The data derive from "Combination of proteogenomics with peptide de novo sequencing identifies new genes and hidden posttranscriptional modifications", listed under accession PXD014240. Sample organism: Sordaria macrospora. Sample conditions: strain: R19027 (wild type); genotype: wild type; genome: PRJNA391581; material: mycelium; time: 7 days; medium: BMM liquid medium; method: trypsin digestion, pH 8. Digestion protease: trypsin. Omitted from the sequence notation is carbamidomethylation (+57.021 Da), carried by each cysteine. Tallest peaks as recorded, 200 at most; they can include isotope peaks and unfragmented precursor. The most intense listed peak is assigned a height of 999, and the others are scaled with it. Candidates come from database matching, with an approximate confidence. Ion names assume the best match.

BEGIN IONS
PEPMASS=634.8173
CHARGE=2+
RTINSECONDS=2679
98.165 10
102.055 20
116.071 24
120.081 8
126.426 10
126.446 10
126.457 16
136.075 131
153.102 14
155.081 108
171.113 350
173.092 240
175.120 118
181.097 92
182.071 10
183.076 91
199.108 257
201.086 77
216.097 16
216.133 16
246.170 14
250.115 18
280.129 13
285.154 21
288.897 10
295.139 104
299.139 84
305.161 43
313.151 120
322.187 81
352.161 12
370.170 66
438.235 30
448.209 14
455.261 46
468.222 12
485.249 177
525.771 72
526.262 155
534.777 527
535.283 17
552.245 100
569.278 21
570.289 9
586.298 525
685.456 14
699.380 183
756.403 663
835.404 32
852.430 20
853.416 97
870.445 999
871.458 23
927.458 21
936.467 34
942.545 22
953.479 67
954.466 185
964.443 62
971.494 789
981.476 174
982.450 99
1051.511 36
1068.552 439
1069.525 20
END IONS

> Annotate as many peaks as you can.
y1 +R 175.120, y2 +F 322.187, y3 +Y 485.249, y4 +T 586.298, y5 +L 699.380, y6 +G 756.403, y7 +N 870.445, y8 +T 971.494, y9 +P 1068.552, y9++ 534.777, y10++ +A 570.289, b2 +EA 201.086, y2-NH3 305.161, y3-NH3 468.222, y4-NH3 569.278, y7-H2O 852.430, y7-NH3 853.416, y8-H2O 953.479, y8-NH3 954.466, y9-NH3 1051.511, y9-H2O++ 525.771, y9-NH3++ 526.262, b2-H2O 183.076, b3-H2O 280.129, b6-H2O 552.245, a1 102.055, a2 173.092, internal-GL 171.113, internal-PT-H2O 181.097, internal-PT 199.108, internal-TN 216.097, internal-NGL 285.154, internal-PTN-H2O 295.139, internal-PTN 313.151, internal-PTNG 370.170, immonium F 120.081, immonium Y 136.075, y9++ 13C 535.283

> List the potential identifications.
1) EAPTNGLTYFR [0.99]

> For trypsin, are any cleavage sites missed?
The peptide contains none.